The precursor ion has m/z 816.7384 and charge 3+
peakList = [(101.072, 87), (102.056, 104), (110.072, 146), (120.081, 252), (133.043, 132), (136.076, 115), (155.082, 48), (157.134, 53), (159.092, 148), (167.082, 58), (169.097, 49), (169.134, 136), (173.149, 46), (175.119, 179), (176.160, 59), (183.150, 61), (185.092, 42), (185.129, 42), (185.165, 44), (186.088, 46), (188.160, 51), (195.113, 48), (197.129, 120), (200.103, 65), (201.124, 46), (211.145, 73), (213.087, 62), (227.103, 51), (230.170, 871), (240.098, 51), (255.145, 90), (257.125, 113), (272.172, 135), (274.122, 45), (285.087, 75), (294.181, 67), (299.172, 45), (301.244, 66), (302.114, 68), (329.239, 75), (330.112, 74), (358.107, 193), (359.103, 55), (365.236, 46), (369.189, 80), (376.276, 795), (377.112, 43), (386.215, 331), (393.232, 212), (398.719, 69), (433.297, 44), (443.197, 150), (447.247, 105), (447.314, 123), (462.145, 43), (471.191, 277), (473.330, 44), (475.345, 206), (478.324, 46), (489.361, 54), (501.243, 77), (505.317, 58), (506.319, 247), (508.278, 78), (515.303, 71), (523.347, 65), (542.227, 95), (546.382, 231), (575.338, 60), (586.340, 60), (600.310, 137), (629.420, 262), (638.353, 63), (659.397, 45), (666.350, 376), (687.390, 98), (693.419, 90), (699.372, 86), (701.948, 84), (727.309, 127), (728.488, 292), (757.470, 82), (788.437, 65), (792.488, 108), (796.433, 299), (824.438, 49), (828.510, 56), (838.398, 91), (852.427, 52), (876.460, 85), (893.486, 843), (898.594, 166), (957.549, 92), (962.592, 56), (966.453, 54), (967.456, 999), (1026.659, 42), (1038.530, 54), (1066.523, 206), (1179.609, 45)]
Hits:
#1 [TMT6plex]-YLC[Carbamidomethyl]WDVLC[Carbamidomethyl]TDPPVVDNPR	99%
Formula: C106[13C]4H167N26[15N]O32S2 | Precursor mass error: +4.8 ppm | Backbone bonds with an ion: 14 of 17 | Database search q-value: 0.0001 | Taxon: Mus musculus
Interpreted peaks:
175.119: y1
272.172: y2
386.215: y3
501.243: y4
600.310: y5
796.433: y7
398.719: y7 2+
893.486: y8
447.247: y8 2+
393.232: b1
506.319: b2
666.350: b3
852.427: b4
967.456: b5
1066.523: b6
1179.609: b7
255.145: y2-NH3
369.189: y3-NH3
876.460: y8-NH3
365.236: a1
478.324: a2
638.353: a3
824.438: a4
1038.530: a6
294.181: internal PPV
359.103: internal C[Carbamidomethyl]TD-H2O
377.112: internal C[Carbamidomethyl]TD
462.145: internal C[Carbamidomethyl]WD
508.278: internal PPVVD
133.043: imm C(cam)
136.076: imm Y
159.092: imm W
230.170: cleaved tag

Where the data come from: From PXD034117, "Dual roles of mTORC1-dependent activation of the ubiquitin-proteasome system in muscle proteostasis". Sample origin: Mus musculus. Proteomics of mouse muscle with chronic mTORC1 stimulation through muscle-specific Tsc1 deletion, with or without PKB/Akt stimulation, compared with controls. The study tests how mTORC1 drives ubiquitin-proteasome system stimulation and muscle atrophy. Sample conditions: material: skeletal muscle. Protein digestion was performed with trypsin. What were the spectra measured on? Q Exactive HF.